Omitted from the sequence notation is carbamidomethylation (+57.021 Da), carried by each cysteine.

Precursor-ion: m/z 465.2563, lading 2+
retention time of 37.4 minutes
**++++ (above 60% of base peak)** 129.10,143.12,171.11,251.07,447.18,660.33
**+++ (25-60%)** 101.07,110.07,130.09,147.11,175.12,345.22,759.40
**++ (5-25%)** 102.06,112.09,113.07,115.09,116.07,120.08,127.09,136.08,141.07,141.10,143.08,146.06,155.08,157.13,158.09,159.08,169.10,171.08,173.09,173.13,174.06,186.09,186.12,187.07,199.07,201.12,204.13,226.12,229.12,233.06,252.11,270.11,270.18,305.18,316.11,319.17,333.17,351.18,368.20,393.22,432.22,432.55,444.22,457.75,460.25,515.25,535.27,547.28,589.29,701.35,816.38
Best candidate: AVVAEDIGR [0.99]
PTMs: none; Elemental formula: C39H68N12O14; Theoretical neutral mass: 928.4978 Da; Precursor error: +0.3 ppm; Share of listed intensity explained: 35%; Backbone bonds with an ion: 6 of 8; Neutral mass: 928.498 Da; Residues the ladder does not order: A1-V2, I7-G8
Fragment ions: {"143.12": "a(2)", "171.11": "b(2)", "660.33": "y(6)", "175.12": "y(1)", "759.40": "y(7)", "345.22": "y(3)", "102.06": "E immonium", "589.29": "y(5)", "158.09": "y(1)-NH3", "460.25": "y(4)", "112.09": "R-NH3 immonium", "270.18": "b(3)", "316.11": "internal AED"}

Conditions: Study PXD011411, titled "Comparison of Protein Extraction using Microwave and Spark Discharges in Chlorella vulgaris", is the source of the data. The biological material was derived from Chlorella vulgaris. Pellets bead-homogenised in TRIS/NaCl/TCEP buffer with CHAPS rinse; acetone precipitation, TCEP reduction, iodoacetamide alkylation, trypsin digestion, C18 stage-tip desalting; nano-LC reversed-phase C18 245 min gradient on Q Exactive, DDA Top10 HCD, label-free. Experimental condition: material: whole cells; treatment: spark discharge; extract: pellet; time: directly processed. Proteins were proteolysed with trypsin. Acquired on Q Exactive with HCD.